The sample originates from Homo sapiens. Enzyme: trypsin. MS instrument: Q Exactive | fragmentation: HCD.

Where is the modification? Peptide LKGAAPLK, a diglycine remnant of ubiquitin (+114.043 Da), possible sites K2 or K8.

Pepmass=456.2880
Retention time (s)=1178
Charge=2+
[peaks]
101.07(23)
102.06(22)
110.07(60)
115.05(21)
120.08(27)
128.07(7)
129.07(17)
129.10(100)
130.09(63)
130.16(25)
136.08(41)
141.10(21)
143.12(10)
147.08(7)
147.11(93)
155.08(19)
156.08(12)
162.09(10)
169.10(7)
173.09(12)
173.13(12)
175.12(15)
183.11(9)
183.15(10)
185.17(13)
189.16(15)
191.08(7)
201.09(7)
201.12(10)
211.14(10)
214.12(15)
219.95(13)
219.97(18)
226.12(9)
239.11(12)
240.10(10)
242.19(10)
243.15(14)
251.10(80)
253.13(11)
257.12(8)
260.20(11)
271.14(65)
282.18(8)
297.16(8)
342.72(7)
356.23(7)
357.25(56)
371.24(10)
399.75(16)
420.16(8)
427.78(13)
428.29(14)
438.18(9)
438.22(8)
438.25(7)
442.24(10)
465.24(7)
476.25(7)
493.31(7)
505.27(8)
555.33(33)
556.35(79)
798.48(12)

The modification is on K2: LK(gg)GAAPLK. The site that agrees with y1 at 147.11, y3 at 357.25 and y6 at 556.35 is K2 and not K8.

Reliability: confident
Assigned peaks:
- y1-H2O, 129.10
- y1-NH3, 130.09
- y1, 147.11
- y2-H2O, 242.19
- y2, 260.20
- internal-APL, 282.18
- internal-GAAP, 297.16
- b2, 356.23
- y3, 357.25
- y7++, 399.75
- y4, 428.29
- internal-K(gg)GAA, 442.24
- b5, 555.33
- y6, 556.35
- y7, 798.48